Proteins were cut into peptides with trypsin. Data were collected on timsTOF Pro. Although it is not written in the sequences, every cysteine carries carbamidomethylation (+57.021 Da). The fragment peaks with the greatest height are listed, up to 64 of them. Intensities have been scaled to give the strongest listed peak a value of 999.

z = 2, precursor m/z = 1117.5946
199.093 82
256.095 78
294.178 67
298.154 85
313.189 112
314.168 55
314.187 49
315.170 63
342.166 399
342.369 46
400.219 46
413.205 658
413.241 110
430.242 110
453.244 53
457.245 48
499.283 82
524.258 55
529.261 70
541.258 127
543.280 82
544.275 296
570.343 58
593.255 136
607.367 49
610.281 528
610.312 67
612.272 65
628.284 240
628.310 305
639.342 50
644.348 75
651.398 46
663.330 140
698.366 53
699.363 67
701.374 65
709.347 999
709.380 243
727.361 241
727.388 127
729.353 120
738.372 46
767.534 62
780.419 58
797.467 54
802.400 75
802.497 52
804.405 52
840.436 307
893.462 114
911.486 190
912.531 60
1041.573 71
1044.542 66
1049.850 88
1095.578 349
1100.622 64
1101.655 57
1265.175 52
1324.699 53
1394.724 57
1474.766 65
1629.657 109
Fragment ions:
mz,ion
294.178,y2 +FK
457.245,y3 +Y
544.275,y4 +S
1095.578,y9
1394.724,y12 +AEV
342.166,b3 +[Formyl]-EAL
413.205,b4 +A
541.258,b5 +Q
628.284,b6 +S
727.361,b7 +V
840.436,b8 +L
911.486,b9 +A
610.281,b6-H2O
709.347,b7-H2O
893.462,b9-H2O
314.168,a3
699.363,a7
400.219,int LAQS
413.241,int VLAE
453.244,int PNQL
639.342,int PNQLVS
Interpretation: [Formyl]-EALAQSVLAEVPNQLVSYFK (0.90)
Molecular formula: C102H160N24O32; Theoretical neutral mass: 2233.1630 Da; Precursor mass error: +5.2 ppm; Explained intensity: 59%; Precursor neutral mass: 2233.175 Da; Order taken from the database: E1-L3, E10-V11, P12-V16, F19-K20